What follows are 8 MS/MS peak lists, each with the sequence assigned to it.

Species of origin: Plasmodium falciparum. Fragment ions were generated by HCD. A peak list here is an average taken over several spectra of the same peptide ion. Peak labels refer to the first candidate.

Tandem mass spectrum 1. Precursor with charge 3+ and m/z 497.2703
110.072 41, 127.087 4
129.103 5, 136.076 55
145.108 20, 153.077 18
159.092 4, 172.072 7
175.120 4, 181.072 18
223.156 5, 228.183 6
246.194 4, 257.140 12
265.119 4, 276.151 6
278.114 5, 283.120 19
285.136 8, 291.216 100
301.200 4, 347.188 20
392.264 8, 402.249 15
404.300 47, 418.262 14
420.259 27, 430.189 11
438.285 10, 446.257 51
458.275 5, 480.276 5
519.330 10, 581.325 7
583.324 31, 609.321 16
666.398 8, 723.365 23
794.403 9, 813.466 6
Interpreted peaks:
- 291.216: y1
- 420.259: y2
- 583.324: y3
- 276.151: b1
- 347.188: b2
- 446.257: b3
- 609.321: b4
- 723.365: b5
- 794.403: b6
- 402.249: y2-H2O
- 418.262: a3
- 581.325: a4
- 278.114: internal YN
- 136.076: immonium Y
- 145.108: cleaved tag
Proposed peptide: [+144.1021]-MAVYNALYEK[+144.1021], probability 99%
Formula: C63[13C]6H108N14[15N]2O18S
Bond coverage: 9 of 9

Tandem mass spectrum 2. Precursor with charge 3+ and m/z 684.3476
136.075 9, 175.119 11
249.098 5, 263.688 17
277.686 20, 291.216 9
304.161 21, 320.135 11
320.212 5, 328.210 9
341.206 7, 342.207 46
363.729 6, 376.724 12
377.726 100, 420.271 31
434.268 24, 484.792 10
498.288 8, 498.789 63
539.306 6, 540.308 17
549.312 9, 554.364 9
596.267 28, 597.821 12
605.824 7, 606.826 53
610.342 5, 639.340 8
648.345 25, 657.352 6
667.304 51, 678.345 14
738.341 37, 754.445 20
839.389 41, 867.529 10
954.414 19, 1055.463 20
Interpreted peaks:
- 175.119: y1
- 304.161: y2
- 596.267: y4
- 667.304: y5
- 738.341: y6
- 839.389: y7
- 954.414: y8
- 1055.463: y9
- 554.364: b2
- 277.686: b2²⁺
- 342.207: b3²⁺
- 754.445: b4
- 377.726: b4²⁺
- 867.529: b5
- 434.268: b5²⁺
- 498.789: b6²⁺
- 549.312: b7²⁺
- 606.826: b8²⁺
- 657.352: b9²⁺
- 540.308: b7-H2O²⁺
- 597.821: b8-H2O²⁺
- 648.345: b9-H2O²⁺
- 678.345: precursor-H2O³⁺
- 136.075: immonium Y
Proposed peptide: [+144.1021]-K[+144.1021]HEAIETDTAAYEER, probability 99%
Formula: C82[13C]6H139N23[15N]2O31
Bond coverage: 12 of 14

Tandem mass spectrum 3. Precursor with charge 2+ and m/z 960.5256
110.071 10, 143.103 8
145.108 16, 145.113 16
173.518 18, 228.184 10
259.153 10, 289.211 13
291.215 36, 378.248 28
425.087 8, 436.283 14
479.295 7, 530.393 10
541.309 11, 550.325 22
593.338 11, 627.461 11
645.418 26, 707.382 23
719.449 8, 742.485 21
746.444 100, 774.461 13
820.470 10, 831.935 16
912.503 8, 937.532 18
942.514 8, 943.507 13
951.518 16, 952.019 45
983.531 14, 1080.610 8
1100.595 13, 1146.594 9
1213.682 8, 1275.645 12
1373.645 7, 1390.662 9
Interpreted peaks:
- 291.215: y1
- 378.248: y2
- 479.295: y3
- 593.338: y4
- 707.382: y5
- 820.470: y6
- 983.531: y7
- 1146.594: y8
- 1275.645: y9
- 1390.662: y10
- 831.935: y11²⁺
- 530.393: b2
- 645.418: b3
- 774.461: b4
- 937.532: b5
- 1100.595: b6
- 1213.682: b7
- 1373.645: y10-NH3
- 951.518: precursor-H2O²⁺
- 952.019: precursor-NH3²⁺
- 145.108: cleaved tag
Proposed peptide: [+144.1021]-IK[+144.1021]DEYYINNTSK[+144.1021], probability 99%
Formula: C78[13C]9H138N19[15N]3O26
Bond coverage: 11 of 11

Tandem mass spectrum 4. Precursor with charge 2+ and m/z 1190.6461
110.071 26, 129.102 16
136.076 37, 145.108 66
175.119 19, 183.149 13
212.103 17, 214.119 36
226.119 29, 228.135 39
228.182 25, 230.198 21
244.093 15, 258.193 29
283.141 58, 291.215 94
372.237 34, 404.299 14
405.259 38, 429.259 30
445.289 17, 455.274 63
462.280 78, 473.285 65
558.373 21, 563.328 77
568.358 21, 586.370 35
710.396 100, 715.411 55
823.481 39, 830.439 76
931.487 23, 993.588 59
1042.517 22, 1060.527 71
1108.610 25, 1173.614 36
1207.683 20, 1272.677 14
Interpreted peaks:
- 291.215: y1
- 405.259: y2
- 462.280: y3
- 563.328: y4
- 710.396: y5
- 823.481: y6
- 993.588: y8
- 1108.610: y9
- 1207.683: y10
- 258.193: b1
- 372.237: b3
- 473.285: b4
- 586.370: b5
- 715.411: b6
- 830.439: b7
- 931.487: b8
- 1060.527: b9
- 1173.614: b10
- 1272.677: b11
- 455.274: b4-H2O
- 568.358: b5-H2O
- 1042.517: b9-H2O
- 230.198: a1
- 445.289: a4
- 558.373: a5
- 145.108: cleaved tag
Proposed peptide: [+144.1021]-LGGTIEDTEIVDGLIFTGNK[+144.1021], probability 99%
Formula: C100[13C]6H174N24[15N]2O35
Bond coverage: 17 of 19

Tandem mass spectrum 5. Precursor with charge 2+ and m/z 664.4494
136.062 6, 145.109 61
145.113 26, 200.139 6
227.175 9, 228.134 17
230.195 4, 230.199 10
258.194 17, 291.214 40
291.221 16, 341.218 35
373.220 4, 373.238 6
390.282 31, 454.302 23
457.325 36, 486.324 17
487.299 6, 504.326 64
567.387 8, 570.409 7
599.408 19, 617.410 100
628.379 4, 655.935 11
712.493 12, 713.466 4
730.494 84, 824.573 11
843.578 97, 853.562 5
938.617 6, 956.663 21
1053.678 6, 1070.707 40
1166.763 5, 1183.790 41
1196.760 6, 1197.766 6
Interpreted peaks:
- 291.214: y1
- 390.282: y2
- 504.326: y3
- 617.410: y4
- 730.494: y5
- 843.578: y6
- 956.663: y7
- 1070.707: y8
- 258.194: b1
- 824.573: b6
- 938.617: b7
- 487.299: y3-NH3
- 599.408: y4-H2O
- 713.466: y5-NH3
- 1053.678: y8-NH3
- 230.199: a1
- 457.325: a3
- 655.935: precursor-NH3²⁺
- 200.139: internal NI-CO
- 227.175: internal IL
- 228.134: internal NI
- 341.218: internal NIL
- 454.302: internal NILI
- 145.109: cleaved tag
Proposed peptide: [+144.1021]-LNILIINVK[+144.1021], probability 99%
Formula: C57[13C]6H114N14[15N]2O14
Bond coverage: 8 of 8

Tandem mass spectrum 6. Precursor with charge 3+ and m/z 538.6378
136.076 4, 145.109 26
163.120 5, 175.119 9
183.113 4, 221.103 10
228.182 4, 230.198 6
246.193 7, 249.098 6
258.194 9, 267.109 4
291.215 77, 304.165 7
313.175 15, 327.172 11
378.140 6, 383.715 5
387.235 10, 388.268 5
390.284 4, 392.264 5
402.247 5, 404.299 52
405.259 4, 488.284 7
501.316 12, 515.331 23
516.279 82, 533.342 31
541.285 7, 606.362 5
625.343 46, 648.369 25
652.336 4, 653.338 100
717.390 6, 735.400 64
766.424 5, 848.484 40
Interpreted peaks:
- 291.215: y1
- 404.299: y2
- 533.342: y3
- 648.369: y4
- 735.400: y5
- 848.484: y6
- 258.194: b1
- 387.235: b2
- 516.279: b3
- 653.338: b4
- 327.172: b4²⁺
- 766.424: b5
- 383.715: b5²⁺
- 541.285: b8²⁺
- 515.331: y3-H2O
- 717.390: y5-H2O
- 230.198: a1
- 488.284: a3
- 625.343: a4
- 249.098: internal EH-H2O
- 267.109: internal EH
- 145.109: cleaved tag
Proposed peptide: [+144.1021]-IEEHILSDELK[+144.1021], probability 99%
Formula: C66[13C]6H120N16[15N]2O23
Bond coverage: 10 of 10

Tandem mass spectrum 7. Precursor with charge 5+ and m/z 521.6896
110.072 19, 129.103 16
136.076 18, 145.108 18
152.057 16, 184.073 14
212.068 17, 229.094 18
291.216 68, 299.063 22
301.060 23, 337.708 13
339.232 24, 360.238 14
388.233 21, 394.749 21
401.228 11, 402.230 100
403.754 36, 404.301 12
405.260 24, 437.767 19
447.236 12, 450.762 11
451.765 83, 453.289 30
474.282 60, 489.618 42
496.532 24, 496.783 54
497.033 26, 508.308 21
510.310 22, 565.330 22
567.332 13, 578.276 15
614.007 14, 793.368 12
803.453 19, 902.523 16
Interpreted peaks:
- 291.216: y1
- 339.232: y3²⁺
- 403.754: y4²⁺
- 453.289: y5²⁺
- 510.310: y6²⁺
- 567.332: y7²⁺
- 337.708: b3²⁺
- 803.453: b4
- 402.230: b4²⁺
- 902.523: b5
- 451.765: b5²⁺
- 508.308: b6²⁺
- 565.330: b7²⁺
- 394.749: y4-H2O²⁺
- 229.094: internal NN
- 145.108: cleaved tag
Proposed peptide: [+144.1021]-K[+144.1021]QEEVINNNNNNVENK[+144.1021]K[+144.1021], probability 99%
Formula: C98[13C]12H186N32[15N]4O36
Bond coverage: 11 of 16

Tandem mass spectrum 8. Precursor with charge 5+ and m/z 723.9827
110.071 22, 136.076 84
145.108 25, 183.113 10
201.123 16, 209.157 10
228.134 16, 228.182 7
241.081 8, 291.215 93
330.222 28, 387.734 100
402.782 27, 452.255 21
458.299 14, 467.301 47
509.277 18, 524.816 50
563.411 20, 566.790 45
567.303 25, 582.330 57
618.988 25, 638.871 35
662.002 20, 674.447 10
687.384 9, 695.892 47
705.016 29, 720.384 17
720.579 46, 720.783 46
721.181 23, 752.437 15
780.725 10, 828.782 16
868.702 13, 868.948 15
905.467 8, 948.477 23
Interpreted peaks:
- 291.215: y1
- 563.411: y2
- 402.782: y4²⁺
- 467.301: y5²⁺
- 524.816: y6²⁺
- 582.330: y7²⁺
- 638.871: y8²⁺
- 695.892: y9²⁺
- 752.437: y10²⁺
- 828.782: y17³⁺
- 209.157: b1²⁺
- 330.222: b3²⁺
- 387.734: b4²⁺
- 452.255: b5²⁺
- 509.277: b6²⁺
- 566.790: b7²⁺
- 618.988: b12³⁺
- 662.002: b13³⁺
- 705.016: b14³⁺
- 780.725: b16³⁺
- 674.447: y3-NH3
- 458.299: y5-H2O²⁺
- 687.384: y9-NH3²⁺
- 720.384: precursor-H2O⁵⁺
- 720.579: precursor-NH3⁵⁺
- 228.134: internal IN
- 145.108: cleaved tag
- 720.783: precursor-NH3⁵⁺ isotope
Proposed peptide: [+144.1021]-K[+144.1021]IEDENDSSK[+144.1021]FEEEINIDDEIQK[+144.1021]K[+144.1021], probability 99%
Formula: C142[13C]15H255N36[15N]5O55
Bond coverage: 17 of 23